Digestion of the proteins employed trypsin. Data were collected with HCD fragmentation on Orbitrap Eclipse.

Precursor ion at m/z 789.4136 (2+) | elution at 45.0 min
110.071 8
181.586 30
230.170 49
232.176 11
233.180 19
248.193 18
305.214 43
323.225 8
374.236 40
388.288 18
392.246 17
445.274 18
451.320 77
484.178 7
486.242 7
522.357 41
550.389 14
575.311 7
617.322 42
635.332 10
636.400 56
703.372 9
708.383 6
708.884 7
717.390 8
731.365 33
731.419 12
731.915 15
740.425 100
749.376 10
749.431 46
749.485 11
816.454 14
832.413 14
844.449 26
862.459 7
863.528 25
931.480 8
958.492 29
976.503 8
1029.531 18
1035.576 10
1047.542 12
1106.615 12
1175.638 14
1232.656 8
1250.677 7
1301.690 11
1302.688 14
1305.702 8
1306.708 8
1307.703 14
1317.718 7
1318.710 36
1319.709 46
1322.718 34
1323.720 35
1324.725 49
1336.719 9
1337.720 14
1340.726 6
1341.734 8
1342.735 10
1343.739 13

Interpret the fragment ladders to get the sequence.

The neutral mass of the precursor (m/z 789.4136, 2+) is 1576.813 Da.

y series | from C-terminus | start H2O + H+ (19.018):
y1 451.320: +432.302 = K(+304.21)
y2 522.357: +71.037 = A
y3 636.400: +114.043 = N
y4 749.485: +113.085 = L/I
y5 863.528: +114.043 = N
y7 1035.576: +172.048 = tentatively D + G, order unknown
y8 1106.615: +71.039 = A
What remains between the final y ion and the whole peptide (MH+)? 471.20 = S(+79.97) with the terminal +304.21

That gives [TMTpro]-S[Phospho]A[172.048]NLNAK[TMTpro]; these steps do not settle the rest. Each L may be isoleucine.

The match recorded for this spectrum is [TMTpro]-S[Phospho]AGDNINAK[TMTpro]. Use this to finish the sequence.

Gap 172.048 -> GD (172.048)
The whole peptide comes to 1576.811 Da, against 1576.813 measured.

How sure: 0.99
Identified fragments: 740.425 parent-H3PO4++ | 451.320 y1 | 636.400 y3 | 305.214 intact tag | 617.322 b4-H3PO4 | 522.357 y2 | 731.365 b5-H3PO4 | 958.492 b7-H3PO4 | 844.449 b6-H3PO4 | 863.528 y5 | 445.274 b2-H3PO4 | 1029.531 b8-H3PO4 | 1106.615 y8 | 749.485 y4 | 1035.576 y7